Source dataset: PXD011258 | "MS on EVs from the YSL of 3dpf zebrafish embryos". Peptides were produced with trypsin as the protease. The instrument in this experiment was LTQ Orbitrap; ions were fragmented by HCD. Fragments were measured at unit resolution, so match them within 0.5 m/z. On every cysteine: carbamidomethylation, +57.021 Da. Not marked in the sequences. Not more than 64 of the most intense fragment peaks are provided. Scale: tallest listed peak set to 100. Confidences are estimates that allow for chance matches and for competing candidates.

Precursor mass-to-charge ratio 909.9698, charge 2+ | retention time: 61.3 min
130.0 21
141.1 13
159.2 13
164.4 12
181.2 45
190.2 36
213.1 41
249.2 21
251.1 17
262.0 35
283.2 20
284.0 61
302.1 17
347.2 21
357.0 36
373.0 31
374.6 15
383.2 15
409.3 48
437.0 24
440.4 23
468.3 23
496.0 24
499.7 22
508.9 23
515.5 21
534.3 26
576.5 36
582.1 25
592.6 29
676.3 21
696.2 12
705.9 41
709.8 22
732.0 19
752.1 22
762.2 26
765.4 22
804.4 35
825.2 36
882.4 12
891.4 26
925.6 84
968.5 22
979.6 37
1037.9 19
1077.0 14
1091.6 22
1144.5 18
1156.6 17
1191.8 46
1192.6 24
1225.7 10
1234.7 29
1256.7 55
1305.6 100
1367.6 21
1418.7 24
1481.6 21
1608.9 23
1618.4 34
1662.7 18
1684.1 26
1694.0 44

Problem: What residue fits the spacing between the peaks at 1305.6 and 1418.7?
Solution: The gap is 113.1, which matches leucine or isoleucine (L/I), residue mass 113.1.

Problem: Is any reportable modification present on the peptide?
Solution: No, none.

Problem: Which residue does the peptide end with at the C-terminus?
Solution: Arginine, written R.

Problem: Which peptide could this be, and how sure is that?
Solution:
- VLTSLNHEYSVISNSR	99%

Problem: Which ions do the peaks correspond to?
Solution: 213.1 = b2 | 262.0 = y2 | 383.2 = b4-H2O | 576.5 = y5 | 709.8 = y12++ | 765.4 = b7 | 804.4 = y14++ | 925.6 = y8 | 1144.5 = b10 | 1191.8 = y10 | 1192.6 = y10 iso1 | 1225.7 = b11-H2O | 1305.6 = y11 | 1418.7 = y12

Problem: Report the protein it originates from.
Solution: Neural cell adhesion molecule L1 (nrcama, A0A8M2BC02), residues 456 to 471.

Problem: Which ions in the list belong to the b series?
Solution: b2, b7 and b10.